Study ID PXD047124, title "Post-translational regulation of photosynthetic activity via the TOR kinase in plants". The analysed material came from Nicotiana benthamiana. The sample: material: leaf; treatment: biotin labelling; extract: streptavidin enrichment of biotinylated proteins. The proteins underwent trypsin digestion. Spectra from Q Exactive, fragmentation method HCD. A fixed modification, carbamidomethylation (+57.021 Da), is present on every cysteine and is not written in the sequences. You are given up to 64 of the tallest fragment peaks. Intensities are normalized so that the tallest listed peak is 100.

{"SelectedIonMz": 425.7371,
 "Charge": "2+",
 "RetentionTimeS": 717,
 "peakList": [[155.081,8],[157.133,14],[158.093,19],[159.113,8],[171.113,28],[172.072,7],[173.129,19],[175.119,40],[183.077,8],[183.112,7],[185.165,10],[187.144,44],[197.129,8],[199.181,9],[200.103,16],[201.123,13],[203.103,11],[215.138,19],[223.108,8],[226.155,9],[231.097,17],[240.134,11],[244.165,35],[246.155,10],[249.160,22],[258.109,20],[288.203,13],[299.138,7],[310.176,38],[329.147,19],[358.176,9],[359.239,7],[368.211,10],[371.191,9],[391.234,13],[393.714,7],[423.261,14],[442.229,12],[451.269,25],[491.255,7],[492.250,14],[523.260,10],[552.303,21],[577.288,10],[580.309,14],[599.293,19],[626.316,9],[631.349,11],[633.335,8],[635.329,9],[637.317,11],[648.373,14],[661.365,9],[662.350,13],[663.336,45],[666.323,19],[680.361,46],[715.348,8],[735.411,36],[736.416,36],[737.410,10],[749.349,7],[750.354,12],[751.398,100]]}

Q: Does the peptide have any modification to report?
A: No, nothing to report.

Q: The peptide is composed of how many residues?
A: 7 residues.

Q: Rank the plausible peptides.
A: VAQEIYK (almost certain, 99%)

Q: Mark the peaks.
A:
y(2) 310.176
y(3) 423.261
y(4) 552.303
y(5) 680.361
y(6) 751.398
b(2) 171.113
y(5)-H2O 662.350
y(5)-NH3 663.336
internal AQE 329.147
internal QEI 371.191
internal AQEI 442.229

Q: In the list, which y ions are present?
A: y2, y3, y4, y5 and y6.

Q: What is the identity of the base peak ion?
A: The ion observed at m/z 751.398 is y(6). It represents the last 6 residues (AQEIYK), charge 1+.

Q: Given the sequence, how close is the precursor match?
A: The calculated m/z equals 425.7371; accordingly, the error equals 0.0 ppm.

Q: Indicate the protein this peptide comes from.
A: Uncharacterized protein At5g49945-like (LOC104233500, A0A1U7XE17, Nicotiana sylvestris), residues 433 to 439; number of other genes with the same peptide: 2.